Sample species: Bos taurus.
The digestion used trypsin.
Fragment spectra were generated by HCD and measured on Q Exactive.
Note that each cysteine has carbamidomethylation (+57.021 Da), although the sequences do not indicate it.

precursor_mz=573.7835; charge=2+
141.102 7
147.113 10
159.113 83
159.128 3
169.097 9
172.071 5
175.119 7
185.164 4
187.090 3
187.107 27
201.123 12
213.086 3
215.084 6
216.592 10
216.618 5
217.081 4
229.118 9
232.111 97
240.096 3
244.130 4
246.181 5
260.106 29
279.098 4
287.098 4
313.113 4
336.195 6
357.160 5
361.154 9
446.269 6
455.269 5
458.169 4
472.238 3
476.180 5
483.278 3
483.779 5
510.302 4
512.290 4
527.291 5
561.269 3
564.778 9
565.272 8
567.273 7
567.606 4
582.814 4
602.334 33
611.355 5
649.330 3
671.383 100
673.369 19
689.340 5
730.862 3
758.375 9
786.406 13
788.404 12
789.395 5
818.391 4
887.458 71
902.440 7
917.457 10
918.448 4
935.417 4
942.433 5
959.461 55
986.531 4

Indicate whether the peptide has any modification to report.
None to report.

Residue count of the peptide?
It contains 10 residues.

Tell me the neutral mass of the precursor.
That works out to 1145.552 Da: (m/z − 1.00728) × 2.

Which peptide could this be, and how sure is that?
* CVTDPQTGLR (confidence 0.99)

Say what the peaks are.
y6 671.38 | a2 232.11 | y8 887.46 | b2 260.11 | y7 786.41 | int VT 201.12 | p-H2O^2+ 564.78 | b3 361.15 | p-NH3^2+ 565.27 | y1 175.12 | y6^2+ 336.20 | y4 446.27 | b4 476.18 | int TD 217.08 | y9 986.53 | b4-H2O 458.17 | int DP 213.09

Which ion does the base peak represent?
Ion: y6. m/z: 671.383. Corresponds to the last 6 residues (PQTGLR), charge 1+.

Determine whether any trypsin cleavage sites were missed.
No.